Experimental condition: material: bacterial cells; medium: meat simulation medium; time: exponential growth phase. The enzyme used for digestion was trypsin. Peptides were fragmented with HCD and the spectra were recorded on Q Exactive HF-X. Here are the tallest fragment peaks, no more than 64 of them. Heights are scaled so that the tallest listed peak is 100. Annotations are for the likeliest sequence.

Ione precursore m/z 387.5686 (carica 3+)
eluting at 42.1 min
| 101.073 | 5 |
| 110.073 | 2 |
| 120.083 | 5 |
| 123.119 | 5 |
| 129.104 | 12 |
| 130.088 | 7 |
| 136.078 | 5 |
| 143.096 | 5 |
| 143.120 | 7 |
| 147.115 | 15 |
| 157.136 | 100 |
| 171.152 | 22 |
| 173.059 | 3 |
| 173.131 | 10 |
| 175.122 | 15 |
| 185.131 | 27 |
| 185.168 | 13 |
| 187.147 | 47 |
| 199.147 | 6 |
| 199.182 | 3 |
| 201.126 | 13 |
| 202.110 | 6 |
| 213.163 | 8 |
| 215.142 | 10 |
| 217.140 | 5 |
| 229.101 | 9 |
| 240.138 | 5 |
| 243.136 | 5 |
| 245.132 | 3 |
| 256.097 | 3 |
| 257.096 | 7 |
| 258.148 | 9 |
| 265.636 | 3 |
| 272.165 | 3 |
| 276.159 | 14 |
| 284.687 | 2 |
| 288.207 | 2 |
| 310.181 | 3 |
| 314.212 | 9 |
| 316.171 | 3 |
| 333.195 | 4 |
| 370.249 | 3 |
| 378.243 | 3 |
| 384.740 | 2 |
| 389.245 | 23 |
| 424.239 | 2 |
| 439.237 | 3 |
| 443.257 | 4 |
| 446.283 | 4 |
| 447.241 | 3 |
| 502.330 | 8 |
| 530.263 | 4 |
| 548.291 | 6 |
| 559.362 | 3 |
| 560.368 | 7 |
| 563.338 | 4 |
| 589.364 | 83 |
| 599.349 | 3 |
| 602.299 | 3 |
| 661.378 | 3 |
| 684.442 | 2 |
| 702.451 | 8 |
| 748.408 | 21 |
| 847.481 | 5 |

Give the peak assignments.
H immonium at 110.073, y1-H2O at 129.104, y1-NH3 at 130.088, Y immonium at 136.078, y1 at 147.115, a2 at 187.147, b2 at 215.142, y2 at 310.181, b3 at 314.212, y7++ at 424.239, int SLTH at 439.237, y3 at 447.241, y4 at 548.291, y5 at 661.378, y6 at 748.408, y7 at 847.481

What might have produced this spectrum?
TLVVSLTHYK (prob. 0.90)

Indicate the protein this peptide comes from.
Uncharacterized protein (BTBSAS_80039, A0A1D2LHG5, Brochothrix thermosphacta), residues 65 to 74.